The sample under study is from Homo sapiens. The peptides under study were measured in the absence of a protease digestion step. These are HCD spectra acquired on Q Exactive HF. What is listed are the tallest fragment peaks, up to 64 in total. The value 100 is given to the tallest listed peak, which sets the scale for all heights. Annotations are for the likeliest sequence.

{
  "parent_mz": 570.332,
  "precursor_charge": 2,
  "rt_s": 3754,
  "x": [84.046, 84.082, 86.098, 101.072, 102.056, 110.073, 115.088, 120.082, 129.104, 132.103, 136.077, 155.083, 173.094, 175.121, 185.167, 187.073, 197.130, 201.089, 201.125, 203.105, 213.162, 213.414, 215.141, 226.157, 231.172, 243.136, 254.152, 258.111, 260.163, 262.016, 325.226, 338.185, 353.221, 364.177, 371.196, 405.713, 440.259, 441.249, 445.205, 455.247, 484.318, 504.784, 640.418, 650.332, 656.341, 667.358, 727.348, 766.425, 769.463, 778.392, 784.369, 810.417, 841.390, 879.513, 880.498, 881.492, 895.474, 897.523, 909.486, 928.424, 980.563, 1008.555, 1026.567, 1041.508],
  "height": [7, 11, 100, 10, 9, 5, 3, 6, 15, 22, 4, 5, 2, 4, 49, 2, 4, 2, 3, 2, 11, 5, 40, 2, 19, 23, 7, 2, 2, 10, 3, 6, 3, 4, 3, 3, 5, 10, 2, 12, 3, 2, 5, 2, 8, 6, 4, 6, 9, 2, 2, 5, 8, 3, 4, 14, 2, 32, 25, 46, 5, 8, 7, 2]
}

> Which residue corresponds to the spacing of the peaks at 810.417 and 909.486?
A residue mass of 99.068, that of valine (V), matches the observed gap of 99.069.

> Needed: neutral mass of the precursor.
(m/z − 1.00728) × 2 = 1138.649 Da.

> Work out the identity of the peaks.
y1 +L = 132.10, y2 +V = 231.17, y5 +PGV = 484.32, y6 +R = 640.42, y7 +E = 769.46, y8 +Q = 897.52, y9 +E = 1026.57, b2 +LE = 243.14, b3 +Q = 371.20, b5 +ER = 656.34, b7 +PG = 810.42, b7++ = 405.71, b8 +V = 909.49, b8++ = 455.25, b9 +V = 1008.56, b9++ = 504.78, y2-H2O = 213.16, y8-H2O = 879.51, y8-NH3 = 880.50, y8-H2O++ = 440.26, a2 = 215.14, a8 = 881.49, a9 = 980.56, PG internal = 155.08, PGV internal = 254.15, EQ internal = 258.11, PGVV internal = 353.22, E-H2O immonium = 84.05, L/I immonium = 86.10, Q immonium = 101.07, E immonium = 102.06

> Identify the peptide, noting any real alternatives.
LEQERPGVVL
Reliability: 99%
Other contenders: none

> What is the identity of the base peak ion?
The peak at m/z 86.098 comes from L/I immonium, that is, the immonium ion of leucine or isoleucine.